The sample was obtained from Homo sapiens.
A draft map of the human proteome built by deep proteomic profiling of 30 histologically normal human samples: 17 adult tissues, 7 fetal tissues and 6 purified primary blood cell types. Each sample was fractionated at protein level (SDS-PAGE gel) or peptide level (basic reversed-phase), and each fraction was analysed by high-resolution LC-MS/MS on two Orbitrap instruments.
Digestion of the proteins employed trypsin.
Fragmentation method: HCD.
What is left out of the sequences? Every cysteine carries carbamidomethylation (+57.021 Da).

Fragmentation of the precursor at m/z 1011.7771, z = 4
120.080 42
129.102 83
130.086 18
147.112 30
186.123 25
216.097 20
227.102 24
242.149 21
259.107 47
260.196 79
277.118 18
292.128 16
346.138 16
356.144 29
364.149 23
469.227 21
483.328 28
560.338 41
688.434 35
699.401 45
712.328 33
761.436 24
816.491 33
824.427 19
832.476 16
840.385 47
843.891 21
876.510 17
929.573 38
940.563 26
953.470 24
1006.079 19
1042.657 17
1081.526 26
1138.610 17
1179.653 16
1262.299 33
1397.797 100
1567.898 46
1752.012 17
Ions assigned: 120.080 -> imm F; 129.102 -> y1-H2O; 130.086 -> y1-NH3; 147.112 -> y1; 186.123 -> int GK; 216.097 -> int QS; 227.102 -> int PE; 242.149 -> int QL; 259.107 -> b2-H2O; 260.196 -> y2; 277.118 -> b2; 292.128 -> int YQ; 346.138 -> b3-H2O; 356.144 -> int PEE; 364.149 -> b3; 469.227 -> int LPEE; 483.328 -> int LIQK; 560.338 -> y5; 688.434 -> y6; 699.401 -> y12++; 712.328 -> b6; 816.491 -> y7; 832.476 -> y15-NH3++; 840.385 -> b7; 843.891 -> b14++; 876.510 -> y16++; 929.573 -> y8; 940.563 -> y17++; 953.470 -> b8; 1006.079 -> y18++; 1042.657 -> y9; 1081.526 -> b9; 1179.653 -> y21++; 1262.299 -> b33+++; 1397.797 -> y12; 1567.898 -> y14; 1752.012 -> y16
Assignment: (ac)-SFSGKYQLQSQENFEAFMKAIGLPEELIQKGKDIK
ID confidence: 99%
Theoretical neutral mass: 4043.0714 Da
Source protein: Fatty acid-binding protein, liver (FABP1, P07148)
Residues: 2-36
Species: Homo sapiens
Measured neutral mass: 4043.079 Da
Order not shown by the fragments: S1-F2, G4-Y6, S10-F14, E15-F17, A20-I21, G22-L23, P24-E26, G31-D33